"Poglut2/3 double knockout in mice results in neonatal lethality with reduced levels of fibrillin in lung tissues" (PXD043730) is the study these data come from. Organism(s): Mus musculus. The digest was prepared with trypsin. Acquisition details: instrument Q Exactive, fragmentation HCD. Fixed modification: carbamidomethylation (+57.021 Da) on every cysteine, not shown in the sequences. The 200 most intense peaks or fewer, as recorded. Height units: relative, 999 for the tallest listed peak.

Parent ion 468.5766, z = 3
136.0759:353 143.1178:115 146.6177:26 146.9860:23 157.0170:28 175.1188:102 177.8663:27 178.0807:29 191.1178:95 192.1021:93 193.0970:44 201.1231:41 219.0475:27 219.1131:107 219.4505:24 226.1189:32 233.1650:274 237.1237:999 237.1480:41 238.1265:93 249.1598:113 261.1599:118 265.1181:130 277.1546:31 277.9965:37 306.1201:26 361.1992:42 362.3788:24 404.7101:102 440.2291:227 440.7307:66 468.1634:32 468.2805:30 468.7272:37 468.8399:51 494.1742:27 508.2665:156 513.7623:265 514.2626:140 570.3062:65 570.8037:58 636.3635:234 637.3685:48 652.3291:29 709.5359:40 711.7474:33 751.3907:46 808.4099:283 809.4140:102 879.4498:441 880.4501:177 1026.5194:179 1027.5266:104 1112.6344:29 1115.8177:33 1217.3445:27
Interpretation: TYIFAGDKFWR [0.99]
Modified residues: none
Molecular formula: C69H94N16O16
Monoisotopic mass: 1402.7034 Da
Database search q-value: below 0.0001
Protein: 72 kDa type IV collagenase (Mmp2, P33434)
Protein positions: 582-592
Protein's organism: Mus musculus
Measured neutral mass: 1402.708 Da
Stretches of unproven order: T1-Y2
Peak identities: immonium Y at 136.0759, y1 at 175.1188, FA-CO internal at 191.1178, FA internal at 219.1131, IF-CO internal at 233.1650, a2 at 237.1237, a2 isotope at 238.1265, YI-CO internal at 249.1598, IF internal at 261.1599, b2 at 265.1181, YI internal at 277.1546, y2 at 361.1992, y6++ at 404.7101, y7++ at 440.2291, y7++ isotope at 440.7307, y3 at 508.2665, y8++ at 513.7623, y8++ isotope at 514.2626, y9++ at 570.3062, y9++ isotope at 570.8037, y4 at 636.3635, y4 isotope at 637.3685, y5 at 751.3907, y6 at 808.4099, y6 isotope at 809.4140, y7 at 879.4498, y7 isotope at 880.4501, y8 at 1026.5194, y8 isotope at 1027.5266